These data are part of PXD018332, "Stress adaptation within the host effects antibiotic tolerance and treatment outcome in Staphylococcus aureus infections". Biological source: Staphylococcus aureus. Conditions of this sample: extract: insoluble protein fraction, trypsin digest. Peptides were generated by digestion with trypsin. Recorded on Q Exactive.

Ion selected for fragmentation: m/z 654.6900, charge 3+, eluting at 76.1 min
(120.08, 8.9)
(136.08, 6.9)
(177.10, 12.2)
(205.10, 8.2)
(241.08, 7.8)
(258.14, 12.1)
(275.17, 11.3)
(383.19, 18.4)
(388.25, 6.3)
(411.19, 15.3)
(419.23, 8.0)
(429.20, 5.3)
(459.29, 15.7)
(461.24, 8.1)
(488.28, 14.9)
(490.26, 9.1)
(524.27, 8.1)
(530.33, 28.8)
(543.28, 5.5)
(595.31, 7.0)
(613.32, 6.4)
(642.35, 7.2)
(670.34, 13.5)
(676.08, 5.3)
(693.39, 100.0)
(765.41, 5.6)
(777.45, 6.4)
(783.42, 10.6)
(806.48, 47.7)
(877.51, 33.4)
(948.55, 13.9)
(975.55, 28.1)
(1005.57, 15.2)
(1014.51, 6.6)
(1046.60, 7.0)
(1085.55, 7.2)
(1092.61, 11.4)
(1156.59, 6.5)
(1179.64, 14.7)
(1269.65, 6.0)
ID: EEGILAGISSGAAIYAAIQK (0.99)
Molecular formula: C87H144N22O29
Calculated mass: 1961.0470 Da
Precursor mass error: +0.6 ppm
Matched intensity: 77%
Backbone bonds with an ion: 14 of 19
Precursor neutral mass: 1961.048 Da
Interpreted peaks: y6 at 693.39, y7 at 806.48, y8 at 877.51, y5 at 530.33, y4 at 459.29, b4-H2O at 411.19, y10 at 1005.57, y12 at 1179.64, y9 at 948.55, b7 at 670.34, y2-NH3 at 258.14, y11 at 1092.61, y2 at 275.17, b8 at 783.42, b5-H2O at 524.27, AAIY internal at 419.23, b2-H2O at 241.08, b12 at 1085.55, a7 at 642.35, b6-H2O at 595.31, Imm-Y at 136.08, b11 at 1014.51, b13 at 1156.59, b6 at 613.32, y3 at 388.25, b14 at 1269.65, b8-H2O at 765.41, b4 at 429.20